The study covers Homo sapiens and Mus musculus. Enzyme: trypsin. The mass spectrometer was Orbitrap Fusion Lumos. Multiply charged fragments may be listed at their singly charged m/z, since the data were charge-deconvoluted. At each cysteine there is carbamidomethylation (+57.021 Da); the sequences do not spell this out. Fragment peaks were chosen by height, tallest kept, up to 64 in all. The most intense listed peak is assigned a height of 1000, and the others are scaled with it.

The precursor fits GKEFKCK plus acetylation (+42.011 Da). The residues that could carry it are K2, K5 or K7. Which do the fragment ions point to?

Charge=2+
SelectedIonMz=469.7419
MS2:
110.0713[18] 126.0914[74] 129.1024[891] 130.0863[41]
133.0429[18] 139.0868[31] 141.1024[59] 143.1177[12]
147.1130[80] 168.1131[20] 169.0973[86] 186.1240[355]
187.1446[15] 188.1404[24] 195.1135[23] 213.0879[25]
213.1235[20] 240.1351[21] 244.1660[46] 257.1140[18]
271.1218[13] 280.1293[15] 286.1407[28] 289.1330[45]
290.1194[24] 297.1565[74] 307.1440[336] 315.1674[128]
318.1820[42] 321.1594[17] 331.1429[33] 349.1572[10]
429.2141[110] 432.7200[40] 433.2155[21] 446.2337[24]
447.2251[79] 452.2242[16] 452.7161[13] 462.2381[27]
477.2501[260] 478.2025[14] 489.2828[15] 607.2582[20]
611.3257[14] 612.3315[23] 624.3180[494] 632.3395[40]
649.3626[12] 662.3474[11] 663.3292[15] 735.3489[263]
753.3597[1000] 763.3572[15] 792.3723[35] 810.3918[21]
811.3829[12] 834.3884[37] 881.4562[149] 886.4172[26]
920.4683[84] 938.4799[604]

GKEFK[Acetyl]CK, modified at K5. Looking at y1+ at 147.1130, y2+ at 307.1440 and b5+ at 632.3395, the match is with K5, not with K7. Checked against b2+ at 186.1240, y4+ at 624.3180 and y5+ at 753.3597: K5 fits, no fit for K2.

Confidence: highly likely, 90%
Interpreted peaks:
  126.0914 imm. K(ac)-NH3
  129.1024 y1-H2O+
  130.0863 y1-NH3+
  133.0429 imm. C(cam)
  143.1177 imm. K(ac)
  147.1130 y1+
  168.1131 b2-H2O+
  169.0973 b2-NH3+
  186.1240 b2+
  289.1330 y2-H2O+
  290.1194 y2-NH3+
  297.1565 b3-H2O+
  307.1440 y2+
  315.1674 b3+
  318.1820 internal FK[Acetyl]
  331.1429 internal K[Acetyl]C
  429.2141 internal EFK[Acetyl]-H2O
  432.7200 y6-NH3++
  447.2251 internal EFK[Acetyl]
  462.2381 b4+
  477.2501 y3+
  607.2582 internal EFK[Acetyl]C
  624.3180 y4+
  632.3395 b5+
  735.3489 y5-H2O+
  753.3597 y5+
  792.3723 b6+
  881.4562 y6+
  938.4799 parent+